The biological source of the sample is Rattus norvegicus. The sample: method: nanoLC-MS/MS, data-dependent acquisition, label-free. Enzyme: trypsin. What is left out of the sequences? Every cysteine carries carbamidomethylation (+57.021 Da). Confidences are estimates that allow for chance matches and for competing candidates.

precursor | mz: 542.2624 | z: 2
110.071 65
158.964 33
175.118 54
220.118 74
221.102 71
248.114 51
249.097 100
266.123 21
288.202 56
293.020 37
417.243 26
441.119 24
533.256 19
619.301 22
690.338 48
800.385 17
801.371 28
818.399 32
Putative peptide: QHQASDEIR 0.99
Molecular formula: C43H70N16O17
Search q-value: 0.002
Observed mass: 1082.510 Da
Order taken from the database: Q1-H2, S5-D6
Annotation: 249.097 = b(2)-17; 110.071 = imm. H; 288.202 = y(2); 175.118 = y(1); 248.114 = b(2)-18; 690.338 = y(6); 818.399 = y(7); 801.371 = y(7)-17; 417.243 = y(3); 619.301 = y(5); 266.123 = b(2); 533.256 = parent-18(2+); 800.385 = y(7)-18